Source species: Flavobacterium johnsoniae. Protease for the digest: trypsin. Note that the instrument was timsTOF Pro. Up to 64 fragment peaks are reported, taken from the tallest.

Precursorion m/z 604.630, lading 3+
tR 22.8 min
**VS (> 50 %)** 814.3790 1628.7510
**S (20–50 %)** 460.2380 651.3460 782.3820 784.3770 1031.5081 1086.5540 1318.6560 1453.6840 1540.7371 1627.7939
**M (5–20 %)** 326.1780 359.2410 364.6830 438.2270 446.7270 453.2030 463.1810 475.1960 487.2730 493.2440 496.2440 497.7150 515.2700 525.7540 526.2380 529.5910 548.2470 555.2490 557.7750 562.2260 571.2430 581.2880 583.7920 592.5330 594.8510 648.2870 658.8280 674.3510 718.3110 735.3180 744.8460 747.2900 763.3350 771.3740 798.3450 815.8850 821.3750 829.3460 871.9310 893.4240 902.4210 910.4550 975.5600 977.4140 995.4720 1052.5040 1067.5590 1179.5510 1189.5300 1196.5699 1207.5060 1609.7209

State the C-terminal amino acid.
Arginine, symbol R.

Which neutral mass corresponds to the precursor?
1810.868 Da. Working: subtract the proton mass 1.00728 from the m/z, then multiply by 3.

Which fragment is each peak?
y3 (359.2410); y5 (651.3460); y5++ (326.1780); y6 (782.3820); y7 (910.4550); y10++ (658.8280); y11 (1453.6840); y12 (1540.7371); y13++ (814.3790); b5 (496.2440); b8 (902.4210); y7-NH3 (893.4240); y7-H2O++ (446.7270); y13-H2O (1609.7209); b12-H2O++ (718.3110)

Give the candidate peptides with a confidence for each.
AISSHKDYQMYEAIR (99%)

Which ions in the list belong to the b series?
b5 and b8.

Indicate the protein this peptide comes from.
Phenylalanine 4-monooxygenase (BKM63_10615, A0A1J7BTP4), residues 159 to 173 (not unique: other genes encoding it, 1).